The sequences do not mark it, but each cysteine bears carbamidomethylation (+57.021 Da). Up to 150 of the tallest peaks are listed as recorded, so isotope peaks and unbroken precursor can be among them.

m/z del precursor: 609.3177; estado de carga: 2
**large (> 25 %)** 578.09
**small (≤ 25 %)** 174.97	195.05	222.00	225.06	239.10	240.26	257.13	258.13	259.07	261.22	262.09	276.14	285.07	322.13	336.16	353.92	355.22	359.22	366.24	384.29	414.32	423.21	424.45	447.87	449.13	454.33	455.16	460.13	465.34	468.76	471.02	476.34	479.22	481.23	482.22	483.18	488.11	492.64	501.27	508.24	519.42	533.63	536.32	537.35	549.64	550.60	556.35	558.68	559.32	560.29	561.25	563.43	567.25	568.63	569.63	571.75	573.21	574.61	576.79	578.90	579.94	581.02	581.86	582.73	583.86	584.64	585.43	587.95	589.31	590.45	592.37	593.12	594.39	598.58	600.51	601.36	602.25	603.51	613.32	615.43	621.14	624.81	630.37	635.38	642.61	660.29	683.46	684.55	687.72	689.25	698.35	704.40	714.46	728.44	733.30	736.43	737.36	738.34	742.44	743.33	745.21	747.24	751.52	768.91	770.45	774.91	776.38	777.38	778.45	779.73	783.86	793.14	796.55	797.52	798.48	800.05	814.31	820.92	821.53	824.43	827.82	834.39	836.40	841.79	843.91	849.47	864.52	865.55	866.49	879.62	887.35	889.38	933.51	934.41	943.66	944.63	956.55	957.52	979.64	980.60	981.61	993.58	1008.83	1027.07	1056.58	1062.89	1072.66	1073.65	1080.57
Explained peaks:
- b2, 239.10
- y2, 262.09
- b3-18, 336.16
- y4, 476.34
- y5, 589.31
- precursor-18(2+), 600.51
- y6, 736.43
- b6, 742.44
- b6 iso1, 743.33
- y7, 864.52
- y8, 979.64
- y8 iso1, 980.60
First choice: THDQFLTISR, 0.99
PTMs: none | Calculated mass: 1216.6200 Da | Mass error: +0.7 ppm | Bond coverage: 6 of 9 | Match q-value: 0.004 | Neutral mass: 1216.621 Da | Termini: one end was not made by the enzyme

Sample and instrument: Sampled organism(s): Cutibacterium granulosum DSM 20700. Digested with trypsin. The instrument in this experiment was Orbitrap Fusion Lumos; ions were fragmented by CID. Fragment tolerance: 0.5 m/z.